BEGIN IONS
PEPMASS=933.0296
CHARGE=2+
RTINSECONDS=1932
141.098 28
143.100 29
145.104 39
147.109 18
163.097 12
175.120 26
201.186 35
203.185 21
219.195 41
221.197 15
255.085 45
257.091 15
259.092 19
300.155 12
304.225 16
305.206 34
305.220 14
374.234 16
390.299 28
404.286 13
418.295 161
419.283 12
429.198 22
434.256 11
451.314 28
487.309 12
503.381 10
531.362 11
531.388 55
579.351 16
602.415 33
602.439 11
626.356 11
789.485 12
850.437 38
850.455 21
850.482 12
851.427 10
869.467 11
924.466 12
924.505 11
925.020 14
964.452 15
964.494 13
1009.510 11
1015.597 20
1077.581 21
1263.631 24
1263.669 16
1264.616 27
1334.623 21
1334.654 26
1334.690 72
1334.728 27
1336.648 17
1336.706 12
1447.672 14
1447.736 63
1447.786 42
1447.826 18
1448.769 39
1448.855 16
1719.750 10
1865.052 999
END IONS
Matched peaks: 175.120 -> y1 +R | 850.437 -> y8 | 964.494 -> y9 +N | 1077.581 -> y10 +L | 1263.631 -> y12 +GE | 1334.654 -> y13 +A | 1447.736 -> y14 +I | 418.295 -> b1 +(itraq8)-L | 531.388 -> b2 +I | 602.415 -> b3 +A | 1015.597 -> b7 | 390.299 -> a1 | 503.381 -> a2 | 924.505 -> p-17^2 | 300.155 -> int GEL
Sequence: (itraq8)-LIAGELNPSSGTVFR (0.99)
Modified residues: an iTRAQ 8-plex tag on the N-terminus
Formula: C76[13C]7H137N22[15N]O25
Bonds covered: 7 of 14
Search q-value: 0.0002

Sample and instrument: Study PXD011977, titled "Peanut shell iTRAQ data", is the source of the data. The biological material was derived from Arachis hypogaea. Experimental condition: run type: fraction series; material: shell; extract: high-pH reversed-phase peptide fraction; itraq channels: mixed treatment conditions. Proteins were digested with trypsin. Acquisition instrument: TripleTOF 5600.